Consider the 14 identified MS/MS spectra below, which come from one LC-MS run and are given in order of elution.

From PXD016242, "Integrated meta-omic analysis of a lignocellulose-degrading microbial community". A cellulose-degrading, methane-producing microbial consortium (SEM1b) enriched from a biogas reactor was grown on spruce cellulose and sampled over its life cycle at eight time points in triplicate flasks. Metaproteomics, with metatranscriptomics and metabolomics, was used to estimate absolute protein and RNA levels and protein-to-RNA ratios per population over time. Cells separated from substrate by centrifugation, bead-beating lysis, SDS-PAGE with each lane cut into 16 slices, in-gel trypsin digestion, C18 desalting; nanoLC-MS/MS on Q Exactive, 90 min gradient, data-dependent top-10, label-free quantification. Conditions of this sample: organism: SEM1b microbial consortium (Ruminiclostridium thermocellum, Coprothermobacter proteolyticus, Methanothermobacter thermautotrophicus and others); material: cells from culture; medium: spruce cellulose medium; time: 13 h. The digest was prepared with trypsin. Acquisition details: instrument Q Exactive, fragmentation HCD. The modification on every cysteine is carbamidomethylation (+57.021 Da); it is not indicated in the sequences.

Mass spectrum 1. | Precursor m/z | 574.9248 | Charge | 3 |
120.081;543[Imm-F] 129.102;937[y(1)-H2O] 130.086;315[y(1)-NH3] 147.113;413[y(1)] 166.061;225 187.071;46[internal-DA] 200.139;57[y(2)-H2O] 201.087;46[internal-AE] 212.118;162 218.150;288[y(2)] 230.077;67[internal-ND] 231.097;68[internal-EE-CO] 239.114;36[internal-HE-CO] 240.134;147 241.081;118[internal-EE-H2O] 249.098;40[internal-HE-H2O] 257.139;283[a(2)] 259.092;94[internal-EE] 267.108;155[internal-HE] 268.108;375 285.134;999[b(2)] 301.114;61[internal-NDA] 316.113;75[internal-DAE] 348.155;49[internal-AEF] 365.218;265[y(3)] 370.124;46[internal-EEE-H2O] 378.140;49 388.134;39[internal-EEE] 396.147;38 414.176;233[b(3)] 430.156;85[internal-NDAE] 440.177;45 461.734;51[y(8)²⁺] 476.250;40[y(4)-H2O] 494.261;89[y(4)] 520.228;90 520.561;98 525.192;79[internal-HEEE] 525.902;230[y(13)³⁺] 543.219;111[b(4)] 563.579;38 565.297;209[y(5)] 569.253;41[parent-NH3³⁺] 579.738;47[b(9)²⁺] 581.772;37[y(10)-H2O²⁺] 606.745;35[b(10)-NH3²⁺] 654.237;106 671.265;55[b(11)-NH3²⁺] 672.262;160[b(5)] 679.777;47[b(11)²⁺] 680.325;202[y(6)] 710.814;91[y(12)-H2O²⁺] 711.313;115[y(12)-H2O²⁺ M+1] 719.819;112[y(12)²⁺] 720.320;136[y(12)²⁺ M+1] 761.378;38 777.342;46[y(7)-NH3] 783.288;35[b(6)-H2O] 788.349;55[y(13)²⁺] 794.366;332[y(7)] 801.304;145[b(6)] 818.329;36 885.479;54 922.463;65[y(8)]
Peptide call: FHEEEEKNDAEFAK
Probability: 0.99
Chemical formula: C75H107N19O28
Protein's organism: Coprothermobacter proteolyticus

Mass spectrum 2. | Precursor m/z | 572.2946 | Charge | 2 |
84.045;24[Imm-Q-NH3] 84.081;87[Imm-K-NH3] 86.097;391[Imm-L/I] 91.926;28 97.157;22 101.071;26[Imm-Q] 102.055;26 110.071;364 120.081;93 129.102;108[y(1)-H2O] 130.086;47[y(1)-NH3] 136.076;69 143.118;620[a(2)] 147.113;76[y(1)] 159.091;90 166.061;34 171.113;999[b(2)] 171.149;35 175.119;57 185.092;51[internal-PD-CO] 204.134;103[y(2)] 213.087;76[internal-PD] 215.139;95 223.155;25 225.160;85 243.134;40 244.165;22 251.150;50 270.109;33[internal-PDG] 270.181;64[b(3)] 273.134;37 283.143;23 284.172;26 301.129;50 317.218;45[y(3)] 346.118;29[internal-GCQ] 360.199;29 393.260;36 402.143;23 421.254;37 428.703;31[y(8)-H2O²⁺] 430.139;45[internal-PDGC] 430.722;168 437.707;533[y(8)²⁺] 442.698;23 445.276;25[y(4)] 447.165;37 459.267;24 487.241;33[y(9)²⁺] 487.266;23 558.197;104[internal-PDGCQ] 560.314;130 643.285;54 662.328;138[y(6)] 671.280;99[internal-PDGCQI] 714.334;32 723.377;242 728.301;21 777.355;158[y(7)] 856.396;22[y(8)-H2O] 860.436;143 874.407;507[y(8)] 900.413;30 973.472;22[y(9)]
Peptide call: AVVPDGCQIGK
Probability: 0.99
Chemical formula: C48H82N14O16S
Protein's organism: Acetivibrio thermocellus

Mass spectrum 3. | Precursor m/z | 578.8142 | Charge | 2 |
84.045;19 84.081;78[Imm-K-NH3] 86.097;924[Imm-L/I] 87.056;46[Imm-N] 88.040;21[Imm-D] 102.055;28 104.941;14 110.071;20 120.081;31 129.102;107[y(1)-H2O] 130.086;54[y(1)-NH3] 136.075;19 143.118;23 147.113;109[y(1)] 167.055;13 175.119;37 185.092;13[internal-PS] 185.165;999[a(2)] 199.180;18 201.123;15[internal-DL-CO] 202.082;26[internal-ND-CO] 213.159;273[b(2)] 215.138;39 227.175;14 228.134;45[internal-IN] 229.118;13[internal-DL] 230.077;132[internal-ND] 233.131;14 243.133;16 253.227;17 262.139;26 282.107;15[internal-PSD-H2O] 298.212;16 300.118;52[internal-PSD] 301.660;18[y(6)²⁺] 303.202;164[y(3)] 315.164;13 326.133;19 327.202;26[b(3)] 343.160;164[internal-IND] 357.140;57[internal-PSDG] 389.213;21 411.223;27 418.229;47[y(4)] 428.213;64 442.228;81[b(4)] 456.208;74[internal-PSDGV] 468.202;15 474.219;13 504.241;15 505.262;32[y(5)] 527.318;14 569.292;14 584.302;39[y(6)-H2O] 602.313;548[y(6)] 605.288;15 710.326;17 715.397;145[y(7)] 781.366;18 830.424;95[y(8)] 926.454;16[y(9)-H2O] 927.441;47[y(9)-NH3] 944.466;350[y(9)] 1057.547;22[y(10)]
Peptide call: VINDLPSDGVK
Probability: 0.99
Chemical formula: C50H85N13O18
Protein's organism: Acetivibrio thermocellus

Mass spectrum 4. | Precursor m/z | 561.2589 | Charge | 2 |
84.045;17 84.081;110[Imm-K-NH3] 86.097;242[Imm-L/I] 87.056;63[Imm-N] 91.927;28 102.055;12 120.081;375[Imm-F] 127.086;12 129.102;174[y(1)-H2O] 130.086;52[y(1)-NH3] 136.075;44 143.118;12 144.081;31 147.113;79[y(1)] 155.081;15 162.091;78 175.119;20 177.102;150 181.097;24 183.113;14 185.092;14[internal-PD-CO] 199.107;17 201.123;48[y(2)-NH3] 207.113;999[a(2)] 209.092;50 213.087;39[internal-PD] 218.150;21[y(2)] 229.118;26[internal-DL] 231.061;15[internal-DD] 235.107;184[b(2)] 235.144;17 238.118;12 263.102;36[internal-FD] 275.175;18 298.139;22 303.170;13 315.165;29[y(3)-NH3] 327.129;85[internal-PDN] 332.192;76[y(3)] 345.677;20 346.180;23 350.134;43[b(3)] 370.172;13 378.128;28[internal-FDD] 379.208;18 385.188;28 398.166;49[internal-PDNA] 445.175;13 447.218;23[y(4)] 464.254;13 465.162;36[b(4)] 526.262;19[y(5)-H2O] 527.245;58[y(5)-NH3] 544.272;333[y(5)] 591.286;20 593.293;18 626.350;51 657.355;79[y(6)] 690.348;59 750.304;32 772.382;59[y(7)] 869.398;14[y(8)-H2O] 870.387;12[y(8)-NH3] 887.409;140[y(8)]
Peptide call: SFDDLPDNAK
Probability: 0.99
Chemical formula: C48H72N12O19
Protein's organism: Acetivibrio thermocellus

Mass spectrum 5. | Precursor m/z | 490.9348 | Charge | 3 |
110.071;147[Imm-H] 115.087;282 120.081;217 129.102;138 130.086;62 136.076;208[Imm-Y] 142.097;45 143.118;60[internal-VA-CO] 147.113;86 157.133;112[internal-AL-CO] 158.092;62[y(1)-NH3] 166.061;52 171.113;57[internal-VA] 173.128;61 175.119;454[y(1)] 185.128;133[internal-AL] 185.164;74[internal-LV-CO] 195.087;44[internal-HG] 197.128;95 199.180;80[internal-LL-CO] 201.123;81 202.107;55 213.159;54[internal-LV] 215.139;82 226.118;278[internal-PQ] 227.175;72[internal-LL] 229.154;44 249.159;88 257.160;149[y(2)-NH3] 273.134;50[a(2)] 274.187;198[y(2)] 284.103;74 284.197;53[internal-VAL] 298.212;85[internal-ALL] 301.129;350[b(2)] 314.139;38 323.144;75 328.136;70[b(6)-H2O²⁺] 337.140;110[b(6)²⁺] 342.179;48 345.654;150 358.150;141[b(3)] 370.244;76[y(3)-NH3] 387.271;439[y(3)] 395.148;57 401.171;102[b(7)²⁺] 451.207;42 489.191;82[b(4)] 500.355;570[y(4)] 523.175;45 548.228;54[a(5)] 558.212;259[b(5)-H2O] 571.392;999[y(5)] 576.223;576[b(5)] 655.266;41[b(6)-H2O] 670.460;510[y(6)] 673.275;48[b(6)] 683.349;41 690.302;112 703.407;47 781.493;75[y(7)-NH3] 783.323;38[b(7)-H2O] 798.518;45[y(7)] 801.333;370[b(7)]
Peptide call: YHGMSPQVALLVR
Probability: 0.99
Chemical formula: C66H107N19O17S
Protein's organism: Methanothermobacter thermautotrophicus

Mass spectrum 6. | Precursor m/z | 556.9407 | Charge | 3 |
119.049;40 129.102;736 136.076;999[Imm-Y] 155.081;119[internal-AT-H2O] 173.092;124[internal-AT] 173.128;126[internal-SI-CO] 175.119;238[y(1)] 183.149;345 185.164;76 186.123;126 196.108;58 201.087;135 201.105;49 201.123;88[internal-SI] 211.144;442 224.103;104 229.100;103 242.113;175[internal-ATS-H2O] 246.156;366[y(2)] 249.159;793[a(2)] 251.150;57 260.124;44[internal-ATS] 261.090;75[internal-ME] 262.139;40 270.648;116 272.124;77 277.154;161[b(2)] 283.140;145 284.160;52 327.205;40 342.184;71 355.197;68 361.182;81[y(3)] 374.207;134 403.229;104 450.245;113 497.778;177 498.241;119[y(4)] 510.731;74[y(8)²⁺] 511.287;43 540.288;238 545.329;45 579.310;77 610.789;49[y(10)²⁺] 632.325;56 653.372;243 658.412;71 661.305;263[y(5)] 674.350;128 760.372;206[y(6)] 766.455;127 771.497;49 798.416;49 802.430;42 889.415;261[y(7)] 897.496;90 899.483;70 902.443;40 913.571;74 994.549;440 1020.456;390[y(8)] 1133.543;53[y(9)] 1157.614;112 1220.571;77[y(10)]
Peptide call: YIATSIMEVYHDAR
Probability: 0.99
Chemical formula: C74H113N19O23S
Protein's organism: Acetivibrio thermocellus

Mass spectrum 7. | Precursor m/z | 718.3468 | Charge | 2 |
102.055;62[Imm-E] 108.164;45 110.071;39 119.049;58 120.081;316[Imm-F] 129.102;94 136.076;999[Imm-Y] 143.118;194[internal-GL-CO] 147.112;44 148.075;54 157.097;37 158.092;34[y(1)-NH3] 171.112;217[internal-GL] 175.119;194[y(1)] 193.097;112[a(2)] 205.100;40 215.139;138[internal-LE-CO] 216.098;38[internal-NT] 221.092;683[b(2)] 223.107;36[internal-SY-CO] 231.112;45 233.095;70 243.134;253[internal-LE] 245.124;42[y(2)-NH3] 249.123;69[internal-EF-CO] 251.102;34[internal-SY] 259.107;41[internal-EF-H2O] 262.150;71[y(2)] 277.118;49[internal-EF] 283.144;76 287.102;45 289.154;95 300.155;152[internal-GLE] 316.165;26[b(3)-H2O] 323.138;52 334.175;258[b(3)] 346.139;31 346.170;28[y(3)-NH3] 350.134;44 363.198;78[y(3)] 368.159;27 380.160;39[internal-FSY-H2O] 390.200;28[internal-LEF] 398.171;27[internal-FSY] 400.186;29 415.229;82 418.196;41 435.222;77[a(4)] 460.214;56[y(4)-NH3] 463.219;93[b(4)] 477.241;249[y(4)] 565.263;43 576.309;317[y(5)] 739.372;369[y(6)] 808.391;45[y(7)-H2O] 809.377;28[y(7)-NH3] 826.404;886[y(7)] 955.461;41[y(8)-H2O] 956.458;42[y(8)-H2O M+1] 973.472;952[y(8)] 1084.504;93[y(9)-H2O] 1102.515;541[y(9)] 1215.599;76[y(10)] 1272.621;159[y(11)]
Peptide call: YGLEFSYVNTSR
Probability: 0.99
Chemical formula: C65H94N16O21
Protein's organism: Acetivibrio thermocellus

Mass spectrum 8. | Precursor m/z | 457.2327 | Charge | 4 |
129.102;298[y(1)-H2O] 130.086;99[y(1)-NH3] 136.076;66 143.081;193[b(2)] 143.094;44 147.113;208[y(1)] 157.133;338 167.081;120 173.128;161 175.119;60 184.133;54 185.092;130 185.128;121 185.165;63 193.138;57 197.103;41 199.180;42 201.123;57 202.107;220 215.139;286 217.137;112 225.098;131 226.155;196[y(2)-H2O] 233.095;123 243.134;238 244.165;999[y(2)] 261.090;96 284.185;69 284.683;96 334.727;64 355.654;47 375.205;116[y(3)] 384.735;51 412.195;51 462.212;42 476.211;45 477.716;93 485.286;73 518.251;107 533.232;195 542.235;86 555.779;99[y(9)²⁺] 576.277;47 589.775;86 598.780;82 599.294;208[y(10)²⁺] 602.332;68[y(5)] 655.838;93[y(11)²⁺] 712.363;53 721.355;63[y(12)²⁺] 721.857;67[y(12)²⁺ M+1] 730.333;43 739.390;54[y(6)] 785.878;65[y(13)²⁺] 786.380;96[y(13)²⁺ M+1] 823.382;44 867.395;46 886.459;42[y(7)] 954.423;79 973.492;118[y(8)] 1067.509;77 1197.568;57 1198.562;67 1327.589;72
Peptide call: AAIEMLSHSFHNLMPK
Probability: 0.99
Chemical formula: C81H128N22O22S2
Protein's organism: Acetivibrio thermocellus

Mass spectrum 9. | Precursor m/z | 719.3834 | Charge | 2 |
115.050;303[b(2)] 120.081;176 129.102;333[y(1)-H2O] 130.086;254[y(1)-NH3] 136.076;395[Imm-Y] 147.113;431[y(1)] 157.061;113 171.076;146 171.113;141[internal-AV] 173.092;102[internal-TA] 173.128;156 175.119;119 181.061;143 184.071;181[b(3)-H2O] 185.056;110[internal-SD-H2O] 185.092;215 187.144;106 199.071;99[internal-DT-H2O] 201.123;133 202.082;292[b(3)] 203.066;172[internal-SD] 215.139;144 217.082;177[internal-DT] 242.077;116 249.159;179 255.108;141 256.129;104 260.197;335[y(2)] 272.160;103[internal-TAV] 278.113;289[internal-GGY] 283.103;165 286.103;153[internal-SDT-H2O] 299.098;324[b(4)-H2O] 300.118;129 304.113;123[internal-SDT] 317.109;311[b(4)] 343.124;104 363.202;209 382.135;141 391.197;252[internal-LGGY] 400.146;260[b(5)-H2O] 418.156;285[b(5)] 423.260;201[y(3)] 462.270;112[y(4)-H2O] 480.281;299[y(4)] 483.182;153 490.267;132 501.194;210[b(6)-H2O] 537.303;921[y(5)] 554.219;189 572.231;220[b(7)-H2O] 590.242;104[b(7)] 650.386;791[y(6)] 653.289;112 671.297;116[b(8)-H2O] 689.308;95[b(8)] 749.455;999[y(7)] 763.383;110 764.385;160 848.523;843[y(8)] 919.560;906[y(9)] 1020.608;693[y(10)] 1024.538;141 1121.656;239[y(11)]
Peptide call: GGSDTTAVVLGGYLK
Probability: 0.99
Chemical formula: C63H104N16O22
Protein's organism: Tepidanaerobacter acetatoxydans

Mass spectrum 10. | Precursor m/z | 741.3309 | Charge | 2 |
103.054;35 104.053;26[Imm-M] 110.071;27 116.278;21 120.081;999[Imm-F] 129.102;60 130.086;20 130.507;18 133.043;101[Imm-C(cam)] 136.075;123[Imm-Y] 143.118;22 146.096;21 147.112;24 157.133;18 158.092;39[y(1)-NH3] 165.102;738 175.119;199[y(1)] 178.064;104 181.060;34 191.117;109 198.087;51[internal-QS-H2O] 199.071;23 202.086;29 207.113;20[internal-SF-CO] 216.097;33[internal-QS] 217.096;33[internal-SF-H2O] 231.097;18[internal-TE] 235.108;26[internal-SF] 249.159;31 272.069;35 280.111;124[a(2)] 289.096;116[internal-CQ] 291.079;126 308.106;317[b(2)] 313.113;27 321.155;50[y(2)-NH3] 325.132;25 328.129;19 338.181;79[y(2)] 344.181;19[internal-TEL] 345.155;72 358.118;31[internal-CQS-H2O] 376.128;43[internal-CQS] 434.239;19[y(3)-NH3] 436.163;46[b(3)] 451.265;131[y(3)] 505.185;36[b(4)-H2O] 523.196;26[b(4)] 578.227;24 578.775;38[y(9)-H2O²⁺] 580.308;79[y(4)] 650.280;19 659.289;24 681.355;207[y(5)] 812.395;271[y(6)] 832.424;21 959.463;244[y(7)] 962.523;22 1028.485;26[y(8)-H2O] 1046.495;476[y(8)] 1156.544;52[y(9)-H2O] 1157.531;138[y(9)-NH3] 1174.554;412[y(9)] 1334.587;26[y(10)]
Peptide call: FCQSFMTELYR
Probability: 0.99
Chemical formula: C66H96N16O19S2
Protein's organism: Acetivibrio thermocellus

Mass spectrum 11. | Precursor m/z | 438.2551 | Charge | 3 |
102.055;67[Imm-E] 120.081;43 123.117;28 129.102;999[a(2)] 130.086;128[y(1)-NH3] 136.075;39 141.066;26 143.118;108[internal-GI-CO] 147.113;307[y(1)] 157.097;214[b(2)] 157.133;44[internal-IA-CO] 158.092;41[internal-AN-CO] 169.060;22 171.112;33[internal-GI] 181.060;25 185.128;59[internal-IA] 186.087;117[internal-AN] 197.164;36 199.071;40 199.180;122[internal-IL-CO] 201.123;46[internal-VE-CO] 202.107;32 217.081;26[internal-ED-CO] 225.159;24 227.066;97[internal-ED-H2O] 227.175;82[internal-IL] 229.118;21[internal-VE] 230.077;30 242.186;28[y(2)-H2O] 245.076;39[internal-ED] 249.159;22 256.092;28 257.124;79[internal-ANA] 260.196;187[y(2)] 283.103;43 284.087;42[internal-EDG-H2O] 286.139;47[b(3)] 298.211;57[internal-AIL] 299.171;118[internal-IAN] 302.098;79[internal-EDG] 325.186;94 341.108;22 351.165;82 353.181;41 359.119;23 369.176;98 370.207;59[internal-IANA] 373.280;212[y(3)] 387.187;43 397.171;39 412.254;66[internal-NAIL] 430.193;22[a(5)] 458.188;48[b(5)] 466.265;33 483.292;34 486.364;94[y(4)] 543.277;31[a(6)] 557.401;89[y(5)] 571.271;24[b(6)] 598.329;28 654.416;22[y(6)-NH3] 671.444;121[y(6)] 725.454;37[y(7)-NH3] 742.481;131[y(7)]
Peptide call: GVEDGIANAILIK
Probability: 0.99
Chemical formula: C58H101N15O19
Protein's organism: Coprothermobacter proteolyticus

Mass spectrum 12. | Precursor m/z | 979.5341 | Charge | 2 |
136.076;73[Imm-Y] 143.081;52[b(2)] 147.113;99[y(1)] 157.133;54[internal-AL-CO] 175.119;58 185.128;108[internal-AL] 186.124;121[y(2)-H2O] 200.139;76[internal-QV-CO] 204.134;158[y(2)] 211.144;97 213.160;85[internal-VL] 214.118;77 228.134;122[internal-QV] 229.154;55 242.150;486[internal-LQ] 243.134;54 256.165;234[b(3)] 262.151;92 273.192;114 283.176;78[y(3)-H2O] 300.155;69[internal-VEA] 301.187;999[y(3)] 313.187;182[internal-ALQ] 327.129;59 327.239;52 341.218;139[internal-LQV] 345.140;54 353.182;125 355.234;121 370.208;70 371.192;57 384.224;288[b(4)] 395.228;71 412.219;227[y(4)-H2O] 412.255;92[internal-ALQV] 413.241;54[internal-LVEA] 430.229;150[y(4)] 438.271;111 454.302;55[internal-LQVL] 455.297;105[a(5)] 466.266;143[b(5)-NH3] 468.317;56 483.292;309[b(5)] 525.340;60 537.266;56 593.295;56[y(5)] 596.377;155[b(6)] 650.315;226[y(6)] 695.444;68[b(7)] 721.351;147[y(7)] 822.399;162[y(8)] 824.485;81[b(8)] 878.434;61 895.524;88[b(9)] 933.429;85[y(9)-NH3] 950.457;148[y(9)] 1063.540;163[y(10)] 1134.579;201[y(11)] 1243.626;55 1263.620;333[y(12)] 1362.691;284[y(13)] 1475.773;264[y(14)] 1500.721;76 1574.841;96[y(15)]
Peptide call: AALQVLVEAIQTAGYEPGK
Probability: 0.99
Chemical formula: C88H144N22O28
Protein's organism: Coprothermobacter proteolyticus

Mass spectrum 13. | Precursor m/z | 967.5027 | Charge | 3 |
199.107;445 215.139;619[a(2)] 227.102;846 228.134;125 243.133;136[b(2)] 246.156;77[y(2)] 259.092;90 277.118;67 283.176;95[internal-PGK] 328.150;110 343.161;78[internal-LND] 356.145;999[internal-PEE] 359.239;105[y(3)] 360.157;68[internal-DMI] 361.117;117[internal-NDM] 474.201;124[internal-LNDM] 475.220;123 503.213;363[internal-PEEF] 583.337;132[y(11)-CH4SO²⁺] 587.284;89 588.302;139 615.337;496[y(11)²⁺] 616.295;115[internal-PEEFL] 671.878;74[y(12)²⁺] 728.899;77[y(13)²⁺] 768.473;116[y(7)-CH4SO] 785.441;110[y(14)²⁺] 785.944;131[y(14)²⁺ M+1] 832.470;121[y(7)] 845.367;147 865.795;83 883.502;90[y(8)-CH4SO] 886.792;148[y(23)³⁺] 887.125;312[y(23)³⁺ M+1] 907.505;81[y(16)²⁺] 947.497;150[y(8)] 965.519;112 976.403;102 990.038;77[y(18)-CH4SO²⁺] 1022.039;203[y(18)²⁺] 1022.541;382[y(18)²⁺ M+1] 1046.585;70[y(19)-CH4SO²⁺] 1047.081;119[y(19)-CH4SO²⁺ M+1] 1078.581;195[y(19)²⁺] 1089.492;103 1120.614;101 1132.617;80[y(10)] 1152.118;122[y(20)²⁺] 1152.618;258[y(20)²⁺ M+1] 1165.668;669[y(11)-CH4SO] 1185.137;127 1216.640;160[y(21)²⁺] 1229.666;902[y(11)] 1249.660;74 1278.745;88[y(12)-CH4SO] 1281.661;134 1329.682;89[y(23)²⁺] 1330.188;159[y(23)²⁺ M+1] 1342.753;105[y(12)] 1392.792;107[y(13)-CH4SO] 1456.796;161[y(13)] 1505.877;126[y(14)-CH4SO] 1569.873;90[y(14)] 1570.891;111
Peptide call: ELPEEFLNDMILNLPGKDIM[Oxidation]NVLAR
Probability: 0.99
Chemical formula: C128H210N32O40S2
Protein's organism: Acetivibrio thermocellus

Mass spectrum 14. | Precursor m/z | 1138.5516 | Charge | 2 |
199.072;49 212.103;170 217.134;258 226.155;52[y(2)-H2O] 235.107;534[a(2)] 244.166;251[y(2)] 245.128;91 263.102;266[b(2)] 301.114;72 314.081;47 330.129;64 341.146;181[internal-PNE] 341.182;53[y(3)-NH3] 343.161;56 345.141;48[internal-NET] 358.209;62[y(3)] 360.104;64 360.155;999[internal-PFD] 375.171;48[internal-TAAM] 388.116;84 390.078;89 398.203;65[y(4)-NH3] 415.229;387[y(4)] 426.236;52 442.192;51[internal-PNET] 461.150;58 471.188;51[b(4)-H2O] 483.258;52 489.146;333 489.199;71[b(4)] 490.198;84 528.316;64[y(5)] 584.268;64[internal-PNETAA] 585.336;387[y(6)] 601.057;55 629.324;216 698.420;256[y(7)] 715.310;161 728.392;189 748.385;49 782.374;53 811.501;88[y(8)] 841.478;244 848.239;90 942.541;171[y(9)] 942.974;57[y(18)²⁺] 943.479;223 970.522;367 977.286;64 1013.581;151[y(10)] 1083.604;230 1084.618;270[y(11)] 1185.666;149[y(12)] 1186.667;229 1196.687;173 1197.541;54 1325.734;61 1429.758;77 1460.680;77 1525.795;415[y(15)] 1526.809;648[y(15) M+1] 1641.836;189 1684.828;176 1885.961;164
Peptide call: DFEPFDPNETAAMILGIGNPK
Probability: 0.99
Chemical formula: C102H154N24O33S
Protein's organism: Coprothermobacter proteolyticus